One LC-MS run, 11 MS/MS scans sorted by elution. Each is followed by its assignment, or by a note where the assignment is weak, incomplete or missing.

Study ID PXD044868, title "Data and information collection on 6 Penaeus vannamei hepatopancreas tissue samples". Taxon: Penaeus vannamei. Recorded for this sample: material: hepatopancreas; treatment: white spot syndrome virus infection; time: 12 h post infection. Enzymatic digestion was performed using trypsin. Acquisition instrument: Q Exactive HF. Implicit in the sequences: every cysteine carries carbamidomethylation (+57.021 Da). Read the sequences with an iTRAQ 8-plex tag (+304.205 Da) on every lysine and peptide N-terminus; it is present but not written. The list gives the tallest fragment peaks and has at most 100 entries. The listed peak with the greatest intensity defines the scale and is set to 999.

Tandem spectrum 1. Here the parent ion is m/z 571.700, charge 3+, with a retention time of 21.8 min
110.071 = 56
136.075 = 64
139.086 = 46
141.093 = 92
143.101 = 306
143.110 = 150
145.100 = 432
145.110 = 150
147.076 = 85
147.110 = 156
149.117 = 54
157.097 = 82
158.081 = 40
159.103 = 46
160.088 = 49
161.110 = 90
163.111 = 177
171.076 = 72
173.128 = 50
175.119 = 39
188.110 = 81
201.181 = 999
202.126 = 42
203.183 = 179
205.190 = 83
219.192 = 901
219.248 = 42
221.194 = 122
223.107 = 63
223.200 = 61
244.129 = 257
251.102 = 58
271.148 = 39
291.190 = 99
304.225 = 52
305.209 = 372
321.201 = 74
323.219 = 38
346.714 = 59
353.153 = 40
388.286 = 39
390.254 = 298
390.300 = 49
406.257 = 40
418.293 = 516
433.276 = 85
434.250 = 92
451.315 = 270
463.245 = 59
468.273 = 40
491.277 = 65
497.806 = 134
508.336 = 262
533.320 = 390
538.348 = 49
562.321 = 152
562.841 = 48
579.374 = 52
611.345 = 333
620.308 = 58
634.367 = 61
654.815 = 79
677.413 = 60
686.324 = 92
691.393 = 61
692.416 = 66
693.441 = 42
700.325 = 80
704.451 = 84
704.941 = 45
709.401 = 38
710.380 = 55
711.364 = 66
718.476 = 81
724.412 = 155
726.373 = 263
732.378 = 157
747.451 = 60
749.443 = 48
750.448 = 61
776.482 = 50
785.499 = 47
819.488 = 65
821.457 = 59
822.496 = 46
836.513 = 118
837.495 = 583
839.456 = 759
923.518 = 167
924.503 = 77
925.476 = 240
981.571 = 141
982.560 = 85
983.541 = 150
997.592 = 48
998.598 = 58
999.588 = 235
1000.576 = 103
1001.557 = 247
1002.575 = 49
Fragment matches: nothing assigned
Candidate peptides: no reliable match

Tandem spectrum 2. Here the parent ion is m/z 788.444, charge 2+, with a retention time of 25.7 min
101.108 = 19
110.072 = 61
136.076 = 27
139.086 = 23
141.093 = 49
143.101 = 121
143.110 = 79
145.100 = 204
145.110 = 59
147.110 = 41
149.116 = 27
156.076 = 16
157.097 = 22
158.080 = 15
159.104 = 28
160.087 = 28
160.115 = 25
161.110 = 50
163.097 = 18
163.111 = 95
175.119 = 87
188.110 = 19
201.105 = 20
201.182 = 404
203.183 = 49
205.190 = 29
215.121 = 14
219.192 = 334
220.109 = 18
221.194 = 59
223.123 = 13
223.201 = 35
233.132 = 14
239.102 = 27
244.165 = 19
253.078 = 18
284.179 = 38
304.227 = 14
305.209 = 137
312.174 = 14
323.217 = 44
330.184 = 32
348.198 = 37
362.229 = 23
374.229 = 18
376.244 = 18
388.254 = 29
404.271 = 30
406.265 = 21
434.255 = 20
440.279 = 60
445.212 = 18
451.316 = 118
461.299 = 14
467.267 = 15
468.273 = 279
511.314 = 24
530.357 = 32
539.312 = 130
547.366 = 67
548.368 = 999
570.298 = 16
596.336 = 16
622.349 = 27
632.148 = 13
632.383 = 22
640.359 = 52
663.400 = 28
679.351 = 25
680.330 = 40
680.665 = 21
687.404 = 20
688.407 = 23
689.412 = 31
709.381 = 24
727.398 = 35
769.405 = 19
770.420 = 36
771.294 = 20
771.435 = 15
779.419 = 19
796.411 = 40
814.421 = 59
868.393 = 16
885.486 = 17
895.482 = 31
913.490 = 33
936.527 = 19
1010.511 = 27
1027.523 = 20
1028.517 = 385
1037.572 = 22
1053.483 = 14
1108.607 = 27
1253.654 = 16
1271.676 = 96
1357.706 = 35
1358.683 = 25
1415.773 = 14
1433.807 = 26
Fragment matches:
ion	m/z
y1+	451.316
y2+	548.368
y3+	663.400
y6+	936.527
y7+	1037.572
y8+	1108.607
b1+	468.273
b2+	539.312
b3+	640.359
b5+	814.421
b6+	913.490
b7+	1028.517
y2-H2O+	530.357
b3-H2O+	622.349
b4-H2O+	709.381
b5-H2O+	796.411
b6-H2O+	895.482
b7-H2O+	1010.511
a1+	440.279
a2+	511.314
immonium Y	136.076
tag ion	305.209
Candidate peptides:
- YATSSVDPK | 75%

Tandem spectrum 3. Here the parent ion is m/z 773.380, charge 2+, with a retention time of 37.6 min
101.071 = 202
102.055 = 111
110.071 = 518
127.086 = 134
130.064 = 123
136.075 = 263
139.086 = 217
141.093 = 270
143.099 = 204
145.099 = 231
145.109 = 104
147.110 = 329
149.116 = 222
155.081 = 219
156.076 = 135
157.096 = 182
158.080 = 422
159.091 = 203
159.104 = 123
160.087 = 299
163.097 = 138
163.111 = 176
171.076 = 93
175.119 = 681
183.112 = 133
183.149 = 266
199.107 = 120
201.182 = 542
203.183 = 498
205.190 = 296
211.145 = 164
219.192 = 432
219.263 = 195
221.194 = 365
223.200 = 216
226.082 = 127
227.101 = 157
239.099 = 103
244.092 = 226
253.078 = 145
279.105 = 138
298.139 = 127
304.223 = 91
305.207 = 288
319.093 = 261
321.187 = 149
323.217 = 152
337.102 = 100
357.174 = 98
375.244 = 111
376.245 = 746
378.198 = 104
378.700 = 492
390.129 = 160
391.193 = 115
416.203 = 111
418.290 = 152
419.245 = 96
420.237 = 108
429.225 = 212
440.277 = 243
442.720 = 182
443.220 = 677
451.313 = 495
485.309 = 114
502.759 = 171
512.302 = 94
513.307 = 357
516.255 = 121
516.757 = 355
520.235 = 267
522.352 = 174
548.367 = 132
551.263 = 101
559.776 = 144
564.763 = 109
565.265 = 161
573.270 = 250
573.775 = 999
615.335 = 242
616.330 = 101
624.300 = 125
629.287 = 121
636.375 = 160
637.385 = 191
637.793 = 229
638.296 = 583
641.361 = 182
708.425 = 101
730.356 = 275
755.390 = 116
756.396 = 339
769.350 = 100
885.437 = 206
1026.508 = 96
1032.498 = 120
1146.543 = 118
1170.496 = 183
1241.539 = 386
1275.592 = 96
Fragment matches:
ion	m/z
y1+	175.119
y3+	391.193
y4+	520.235
y9+	1170.496
b1+	376.245
b6+	1026.508
immonium E	102.055
immonium Y	136.075
immonium W	159.091
Candidate peptides:
- ASWVYDESER | 30%

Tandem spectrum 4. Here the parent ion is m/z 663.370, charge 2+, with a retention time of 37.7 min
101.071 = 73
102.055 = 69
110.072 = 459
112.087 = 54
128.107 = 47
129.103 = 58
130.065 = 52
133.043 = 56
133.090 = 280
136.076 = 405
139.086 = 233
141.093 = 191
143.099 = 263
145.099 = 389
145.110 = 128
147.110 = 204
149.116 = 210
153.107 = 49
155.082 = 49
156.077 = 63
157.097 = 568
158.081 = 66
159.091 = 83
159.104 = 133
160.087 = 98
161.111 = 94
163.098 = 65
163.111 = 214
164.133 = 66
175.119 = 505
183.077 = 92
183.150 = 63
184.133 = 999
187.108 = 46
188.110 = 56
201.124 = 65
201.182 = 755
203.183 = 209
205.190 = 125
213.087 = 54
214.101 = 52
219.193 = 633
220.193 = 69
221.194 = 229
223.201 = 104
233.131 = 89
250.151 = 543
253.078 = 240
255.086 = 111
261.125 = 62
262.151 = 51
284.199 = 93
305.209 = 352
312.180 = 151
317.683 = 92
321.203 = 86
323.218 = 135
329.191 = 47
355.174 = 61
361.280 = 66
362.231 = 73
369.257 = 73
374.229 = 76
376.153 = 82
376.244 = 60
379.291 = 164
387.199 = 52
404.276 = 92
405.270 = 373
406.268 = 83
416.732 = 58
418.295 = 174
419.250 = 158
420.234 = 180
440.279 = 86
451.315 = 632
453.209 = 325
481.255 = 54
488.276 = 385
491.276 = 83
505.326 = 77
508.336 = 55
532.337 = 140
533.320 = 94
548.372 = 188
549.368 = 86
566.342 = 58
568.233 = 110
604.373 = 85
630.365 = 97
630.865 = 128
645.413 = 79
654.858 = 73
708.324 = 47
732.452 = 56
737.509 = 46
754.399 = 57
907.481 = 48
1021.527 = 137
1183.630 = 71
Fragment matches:
ion	m/z
y1+	175.119
y3+	453.209
y4+	568.233
y7+	907.481
b1+	419.250
b2+	532.337
b3+	645.413
parent-NH3++	654.858
immonium R-NH3	112.087
immonium Y	136.076
tag ion	305.209
Candidate peptides:
- NILIN[Deamidated]YDR | 70%

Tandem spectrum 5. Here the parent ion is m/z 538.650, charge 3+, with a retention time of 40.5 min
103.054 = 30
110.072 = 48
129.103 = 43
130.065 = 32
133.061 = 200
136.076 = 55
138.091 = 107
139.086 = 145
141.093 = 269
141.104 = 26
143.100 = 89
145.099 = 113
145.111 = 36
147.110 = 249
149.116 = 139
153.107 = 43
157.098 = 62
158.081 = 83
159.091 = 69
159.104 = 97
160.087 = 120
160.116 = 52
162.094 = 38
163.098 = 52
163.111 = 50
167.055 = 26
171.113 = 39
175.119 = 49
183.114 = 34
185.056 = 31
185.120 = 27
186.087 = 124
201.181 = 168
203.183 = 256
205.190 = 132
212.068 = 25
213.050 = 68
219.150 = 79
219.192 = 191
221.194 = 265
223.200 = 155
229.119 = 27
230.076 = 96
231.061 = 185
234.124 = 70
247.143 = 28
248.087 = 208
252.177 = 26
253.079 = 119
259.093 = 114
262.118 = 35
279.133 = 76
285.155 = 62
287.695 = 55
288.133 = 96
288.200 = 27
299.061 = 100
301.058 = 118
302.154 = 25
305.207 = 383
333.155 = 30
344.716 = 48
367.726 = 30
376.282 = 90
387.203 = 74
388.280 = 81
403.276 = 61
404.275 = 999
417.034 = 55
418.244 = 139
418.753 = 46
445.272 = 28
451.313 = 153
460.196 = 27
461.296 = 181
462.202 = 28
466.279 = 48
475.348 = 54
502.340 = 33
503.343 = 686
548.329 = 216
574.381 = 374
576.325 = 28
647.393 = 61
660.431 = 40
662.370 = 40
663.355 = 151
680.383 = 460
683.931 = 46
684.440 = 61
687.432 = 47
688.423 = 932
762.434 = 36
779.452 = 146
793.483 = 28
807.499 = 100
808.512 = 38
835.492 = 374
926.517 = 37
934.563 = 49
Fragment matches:
ion	m/z
y1+	133.061
y2+	248.087
y3+	680.383
y4+	779.452
y5+	926.517
b1+	404.275
b2+	503.343
b3+	574.381
b4+	688.423
b5+	835.492
b6+	934.563
b7++	683.931
y2-H2O+	230.076
y2-NH3+	231.061
y3-H2O+	662.370
y3-NH3+	663.355
y4-NH3+	762.434
a1+	376.282
a2+	475.348
a4+	660.431
a5+	807.499
VA internal	171.113
AN internal	186.087
NF-CO internal	234.124
FV internal	247.143
NF internal	262.118
VAN internal	285.155
ANF internal	333.155
KD internal	548.329
VKD internal	647.393
NFVK internal	793.483
Candidate peptides:
- VVANFVKDN | 99%
Modified residues: only the fixed ones; Monoisotopic mass: 1612.9398 Da; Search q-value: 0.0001; Source protein: Carboxypeptidase B (C7M84_024973, A0A3R7SYN4); Taxon: Penaeus vannamei

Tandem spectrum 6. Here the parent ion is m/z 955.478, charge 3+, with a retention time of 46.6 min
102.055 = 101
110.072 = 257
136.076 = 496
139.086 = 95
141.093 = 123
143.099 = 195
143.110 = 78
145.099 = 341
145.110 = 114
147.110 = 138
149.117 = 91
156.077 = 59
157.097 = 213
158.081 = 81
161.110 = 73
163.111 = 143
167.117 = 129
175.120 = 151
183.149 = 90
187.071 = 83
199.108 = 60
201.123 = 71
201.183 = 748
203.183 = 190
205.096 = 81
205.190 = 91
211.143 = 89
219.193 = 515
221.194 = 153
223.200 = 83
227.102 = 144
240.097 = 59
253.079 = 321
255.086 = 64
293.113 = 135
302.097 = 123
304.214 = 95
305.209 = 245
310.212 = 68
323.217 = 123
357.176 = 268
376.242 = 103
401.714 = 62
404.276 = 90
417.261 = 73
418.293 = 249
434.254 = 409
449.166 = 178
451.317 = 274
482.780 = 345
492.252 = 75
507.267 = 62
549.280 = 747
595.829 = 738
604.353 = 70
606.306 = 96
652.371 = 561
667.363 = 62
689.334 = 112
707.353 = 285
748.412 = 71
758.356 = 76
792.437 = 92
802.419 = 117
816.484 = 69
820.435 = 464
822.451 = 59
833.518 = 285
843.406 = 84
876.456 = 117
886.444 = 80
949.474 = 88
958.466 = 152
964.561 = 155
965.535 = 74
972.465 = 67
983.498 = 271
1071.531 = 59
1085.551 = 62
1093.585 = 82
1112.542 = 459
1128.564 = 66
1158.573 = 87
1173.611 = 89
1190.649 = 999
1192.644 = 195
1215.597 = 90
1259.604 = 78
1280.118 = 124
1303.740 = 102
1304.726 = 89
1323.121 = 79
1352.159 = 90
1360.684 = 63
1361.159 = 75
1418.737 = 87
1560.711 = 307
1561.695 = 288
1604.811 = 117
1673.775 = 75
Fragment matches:
ion	m/z
y1+	451.317
y2++	304.214
y4+	833.518
y4++	417.261
y5+	964.561
y5++	482.780
y6+	1093.585
y7+	1190.649
y7++	595.829
y8+	1303.740
y8++	652.371
y9+	1418.737
y11+	1604.811
y12++	876.456
y18++	1215.597
b1+	434.254
b2+	549.280
b3+	606.306
b4+	707.353
b5+	820.435
b6+	983.498
b7+	1112.542
b8+	1259.604
b11+	1560.711
b12+	1673.775
y4-NH3+	816.484
y7-NH3+	1173.611
b4-H2O+	689.334
b5-H2O+	802.419
a5+	792.437
parent-NH3+++	949.474
IP-CO internal	183.149
GE internal	187.071
PE-CO internal	199.108
FG internal	205.096
IP internal	211.143
PE internal	227.102
YE internal	293.113
GED internal	302.097
FGED internal	449.166
immonium E	102.055
immonium Y	136.076
Candidate peptides:
- EDGTLYEFGEDIPEMPERK at M+1 | 99%
Modified residues: only the fixed ones; Monoisotopic mass: 2862.4207 Da; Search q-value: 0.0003; Source protein: Asparagine--tRNA ligase, cytoplasmic (C7M84_014166, A0A423SUA7); Taxon: Penaeus vannamei

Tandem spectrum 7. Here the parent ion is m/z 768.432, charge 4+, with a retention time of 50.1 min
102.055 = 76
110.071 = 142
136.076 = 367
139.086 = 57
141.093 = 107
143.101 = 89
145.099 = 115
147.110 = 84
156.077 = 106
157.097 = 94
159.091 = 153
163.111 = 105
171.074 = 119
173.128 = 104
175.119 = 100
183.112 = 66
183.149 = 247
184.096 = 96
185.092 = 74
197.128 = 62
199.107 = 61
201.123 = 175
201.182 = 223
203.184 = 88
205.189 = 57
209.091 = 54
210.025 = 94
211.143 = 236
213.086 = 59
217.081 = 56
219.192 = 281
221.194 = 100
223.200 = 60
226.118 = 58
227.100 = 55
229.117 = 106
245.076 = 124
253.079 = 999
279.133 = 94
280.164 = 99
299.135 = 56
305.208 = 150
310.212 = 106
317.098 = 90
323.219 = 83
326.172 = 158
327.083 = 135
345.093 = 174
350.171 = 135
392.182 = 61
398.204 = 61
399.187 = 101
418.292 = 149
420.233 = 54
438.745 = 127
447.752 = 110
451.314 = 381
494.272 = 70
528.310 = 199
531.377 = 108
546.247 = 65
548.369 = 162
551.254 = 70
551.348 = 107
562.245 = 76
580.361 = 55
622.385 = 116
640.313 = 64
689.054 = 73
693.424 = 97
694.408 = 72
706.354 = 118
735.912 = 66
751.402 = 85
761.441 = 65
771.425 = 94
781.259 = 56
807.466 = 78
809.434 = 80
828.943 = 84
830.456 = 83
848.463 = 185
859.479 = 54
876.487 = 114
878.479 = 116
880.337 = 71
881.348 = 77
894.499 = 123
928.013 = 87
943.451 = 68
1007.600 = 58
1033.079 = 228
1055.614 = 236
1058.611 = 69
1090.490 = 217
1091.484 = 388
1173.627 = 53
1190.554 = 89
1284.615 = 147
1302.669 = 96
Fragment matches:
ion	m/z
y1+	451.314
y6+	1055.614
y6++	528.310
y10++	735.912
b1+	418.292
b2+	531.377
b4+	761.441
b5+	848.463
b7+	1058.611
b8+	1173.627
b9+	1302.669
b5-H2O+	830.456
immonium E	102.055
immonium H	110.071
Candidate peptides:
- LIDDSPIDEVVVTNTVPHEIQK at M+1 | 90%
Modified residues: only the fixed ones; Monoisotopic mass: 3068.6855 Da; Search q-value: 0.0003; Source protein: Phosphoribosyl pyrophosphate synthase-associated protein 1 (C7M84_019775, A0A3R7LYC6); Taxon: Penaeus vannamei

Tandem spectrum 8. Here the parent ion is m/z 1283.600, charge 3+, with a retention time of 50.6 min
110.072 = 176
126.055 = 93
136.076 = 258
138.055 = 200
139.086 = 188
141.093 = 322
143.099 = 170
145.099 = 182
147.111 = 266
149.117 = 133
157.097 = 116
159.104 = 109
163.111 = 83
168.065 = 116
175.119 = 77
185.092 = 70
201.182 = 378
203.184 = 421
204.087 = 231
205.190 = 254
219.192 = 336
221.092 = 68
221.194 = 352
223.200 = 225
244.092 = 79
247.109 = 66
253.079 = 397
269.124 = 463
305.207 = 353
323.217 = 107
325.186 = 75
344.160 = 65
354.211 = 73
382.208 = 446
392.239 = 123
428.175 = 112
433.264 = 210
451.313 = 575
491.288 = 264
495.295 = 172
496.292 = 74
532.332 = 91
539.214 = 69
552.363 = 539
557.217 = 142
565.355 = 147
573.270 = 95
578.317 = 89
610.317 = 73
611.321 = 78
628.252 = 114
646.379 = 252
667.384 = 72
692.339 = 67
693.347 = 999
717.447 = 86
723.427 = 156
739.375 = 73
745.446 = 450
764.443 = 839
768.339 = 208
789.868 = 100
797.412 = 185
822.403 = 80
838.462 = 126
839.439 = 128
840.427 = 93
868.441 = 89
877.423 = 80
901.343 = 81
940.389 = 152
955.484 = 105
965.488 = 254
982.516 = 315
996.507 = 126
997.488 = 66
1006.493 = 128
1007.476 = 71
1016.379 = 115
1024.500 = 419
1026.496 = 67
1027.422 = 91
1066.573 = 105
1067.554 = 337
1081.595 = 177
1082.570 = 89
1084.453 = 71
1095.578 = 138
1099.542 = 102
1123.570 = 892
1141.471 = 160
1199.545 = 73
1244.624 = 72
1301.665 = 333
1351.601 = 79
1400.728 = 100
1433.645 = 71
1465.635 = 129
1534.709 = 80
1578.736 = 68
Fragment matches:
ion	m/z
y1+	451.313
y2+	552.363
y3+	667.384
y4+	764.443
y5+	982.516
y6+	1081.595
y7+	1244.624
y8+	1301.665
y9+	1400.728
y25++	1578.736
b1+	491.288
b2+	578.317
b3+	693.347
b5+	877.423
b6+	1024.500
b7+	1123.570
y5-NH3+	965.488
b6-H2O+	1006.493
a6+	996.507
a7+	1095.578
PSDQ internal	428.175
PSDQE internal	557.217
PSDQEA internal	628.252
immonium Y	136.076
Candidate peptides:
- WSDPSFVPSDQEAGTDDYM[Oxidation]VGYVW[Dioxidation]PDTK | 75%
- WSDPSFVP[Oxidation]SDQEAGTDDYMVGYVW[Dioxidation]PDTK | 15%

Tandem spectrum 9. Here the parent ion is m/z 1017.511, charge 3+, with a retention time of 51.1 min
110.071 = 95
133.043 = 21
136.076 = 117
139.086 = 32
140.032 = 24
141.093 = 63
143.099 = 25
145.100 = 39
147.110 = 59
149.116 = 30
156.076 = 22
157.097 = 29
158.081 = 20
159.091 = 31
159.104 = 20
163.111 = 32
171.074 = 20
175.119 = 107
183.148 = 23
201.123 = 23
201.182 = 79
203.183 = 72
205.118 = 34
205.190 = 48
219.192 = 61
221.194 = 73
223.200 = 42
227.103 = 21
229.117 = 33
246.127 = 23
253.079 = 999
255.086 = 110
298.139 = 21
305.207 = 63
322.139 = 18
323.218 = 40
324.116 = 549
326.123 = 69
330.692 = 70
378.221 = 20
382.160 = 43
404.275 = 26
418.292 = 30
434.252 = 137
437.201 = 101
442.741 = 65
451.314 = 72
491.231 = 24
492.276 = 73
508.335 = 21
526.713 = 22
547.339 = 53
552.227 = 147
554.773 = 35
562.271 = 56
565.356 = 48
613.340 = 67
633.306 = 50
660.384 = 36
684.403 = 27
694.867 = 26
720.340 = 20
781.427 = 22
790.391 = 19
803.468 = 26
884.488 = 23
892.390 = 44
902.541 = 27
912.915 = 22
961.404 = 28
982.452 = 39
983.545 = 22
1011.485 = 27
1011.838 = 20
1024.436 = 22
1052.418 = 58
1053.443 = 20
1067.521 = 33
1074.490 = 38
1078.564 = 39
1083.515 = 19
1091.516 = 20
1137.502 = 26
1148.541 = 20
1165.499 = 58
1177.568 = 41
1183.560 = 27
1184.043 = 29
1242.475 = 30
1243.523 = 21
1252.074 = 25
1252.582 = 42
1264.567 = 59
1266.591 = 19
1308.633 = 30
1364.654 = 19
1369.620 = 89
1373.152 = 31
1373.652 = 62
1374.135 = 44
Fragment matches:
ion	m/z
y1+	175.119
y5+	660.384
y5++	330.692
y9++	554.773
y14++	912.915
y17++	1083.515
y19++	1183.560
y20++	1252.074
y21++	1308.633
b1+	434.252
b2+	547.339
b3+	684.403
b4++	378.221
b5+	884.488
b5++	442.741
b6+	983.545
b6++	492.276
b8++	613.340
b9++	694.867
y9-NH3+	1091.516
y17-H2O++	1074.490
parent-NH3+++	1011.485
immonium H	110.071
immonium Y	136.076
y20++ 13C	1252.582
Candidate peptides:
- ELHAEVIEYFNYEGFEDESLRR at M+1 | 90%
Modified residues: only the fixed ones; Monoisotopic mass: 3048.4772 Da; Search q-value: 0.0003; Source protein: Angiotensin-converting enzyme (C7M84_021340, A0A3R7QZR9); Taxon: Penaeus vannamei

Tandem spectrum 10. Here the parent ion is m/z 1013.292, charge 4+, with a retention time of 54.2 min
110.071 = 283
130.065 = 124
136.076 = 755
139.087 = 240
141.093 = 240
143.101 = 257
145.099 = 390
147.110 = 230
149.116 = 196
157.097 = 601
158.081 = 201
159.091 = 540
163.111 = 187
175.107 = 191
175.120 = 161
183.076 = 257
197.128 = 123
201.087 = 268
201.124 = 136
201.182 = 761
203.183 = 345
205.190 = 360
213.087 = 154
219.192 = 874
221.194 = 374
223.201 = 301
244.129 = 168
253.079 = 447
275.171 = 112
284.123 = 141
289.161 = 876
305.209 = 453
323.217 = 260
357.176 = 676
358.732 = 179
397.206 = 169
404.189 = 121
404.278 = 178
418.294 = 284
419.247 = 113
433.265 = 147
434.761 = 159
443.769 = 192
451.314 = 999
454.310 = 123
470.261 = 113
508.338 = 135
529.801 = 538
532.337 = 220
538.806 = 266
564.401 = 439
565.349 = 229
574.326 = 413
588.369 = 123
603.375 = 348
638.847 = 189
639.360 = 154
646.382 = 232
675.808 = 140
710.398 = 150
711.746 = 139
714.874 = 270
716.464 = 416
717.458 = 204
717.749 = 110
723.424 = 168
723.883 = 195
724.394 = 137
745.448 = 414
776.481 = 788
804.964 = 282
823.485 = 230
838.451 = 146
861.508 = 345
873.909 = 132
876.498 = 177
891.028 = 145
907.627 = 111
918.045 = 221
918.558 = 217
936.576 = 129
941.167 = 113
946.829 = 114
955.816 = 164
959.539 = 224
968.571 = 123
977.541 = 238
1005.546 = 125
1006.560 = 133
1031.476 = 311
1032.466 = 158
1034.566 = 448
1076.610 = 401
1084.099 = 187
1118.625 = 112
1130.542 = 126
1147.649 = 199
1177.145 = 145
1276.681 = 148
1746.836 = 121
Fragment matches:
ion	m/z
y1+	175.120
y2+	289.161
y3+	404.189
y9+	1031.476
y10+	1130.542
b3+	907.627
b3++	454.310
b10++	804.964
b11++	861.508
b12++	918.045
b13++	968.571
immonium Y	136.076
Candidate peptides:
- AVKPGESPYALLTNTVTVNDAGLVGDVINEN[Deamidated]NR | 85%
Modified residues: deamidation on N31; Monoisotopic mass: 4049.1531 Da; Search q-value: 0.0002; Source protein: Glucosidase II subunit alpha (C7M84_001073, A0A3R7PRD0); Taxon: Penaeus vannamei

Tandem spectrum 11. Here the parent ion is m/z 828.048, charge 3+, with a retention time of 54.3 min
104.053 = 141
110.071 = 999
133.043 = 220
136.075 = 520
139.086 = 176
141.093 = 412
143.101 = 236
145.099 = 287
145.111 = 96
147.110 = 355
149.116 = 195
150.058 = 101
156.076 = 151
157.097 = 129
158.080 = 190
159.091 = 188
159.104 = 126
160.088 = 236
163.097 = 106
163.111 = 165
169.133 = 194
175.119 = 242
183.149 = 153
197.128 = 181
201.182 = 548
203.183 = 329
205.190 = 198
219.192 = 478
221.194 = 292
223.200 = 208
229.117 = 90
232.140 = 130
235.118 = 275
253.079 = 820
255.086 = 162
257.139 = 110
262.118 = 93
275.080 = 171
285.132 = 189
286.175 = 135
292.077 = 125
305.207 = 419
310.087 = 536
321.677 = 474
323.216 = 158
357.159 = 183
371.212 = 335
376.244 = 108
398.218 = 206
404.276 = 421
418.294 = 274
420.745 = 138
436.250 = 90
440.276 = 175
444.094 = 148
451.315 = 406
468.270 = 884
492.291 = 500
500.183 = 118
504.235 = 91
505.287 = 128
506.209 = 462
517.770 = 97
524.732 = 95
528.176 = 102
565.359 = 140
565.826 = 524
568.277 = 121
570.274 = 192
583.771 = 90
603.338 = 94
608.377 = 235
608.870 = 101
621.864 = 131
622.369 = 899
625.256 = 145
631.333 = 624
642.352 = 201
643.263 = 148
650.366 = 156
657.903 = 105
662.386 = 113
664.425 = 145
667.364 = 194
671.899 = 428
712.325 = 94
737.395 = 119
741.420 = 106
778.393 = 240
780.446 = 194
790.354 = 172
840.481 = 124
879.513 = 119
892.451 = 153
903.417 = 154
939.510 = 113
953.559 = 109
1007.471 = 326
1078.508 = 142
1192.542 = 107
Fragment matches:
ion	m/z
y1+	150.058
y2+	310.087
y4+	506.209
y5+	643.263
y7+	903.417
b1+	468.270
b2+	631.333
b3+	778.393
b4+	892.451
b5+	1007.471
b6+	1078.508
b7+	1192.542
y2-H2O+	292.077
a1+	440.276
a2+	603.338
PVC internal	357.159
IFH internal	398.218
immonium M	104.053
immonium H	110.071
immonium C(cam)	133.043
immonium Y	136.075
Candidate peptides:
- YYFNDANCNLIFHPVCM | 99%
Modified residues: only the fixed ones; Monoisotopic mass: 2481.1222 Da; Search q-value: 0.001; Source protein: C-type lectin 4 (C7M84_010518, A0A3R7SQW2); Taxon: Penaeus vannamei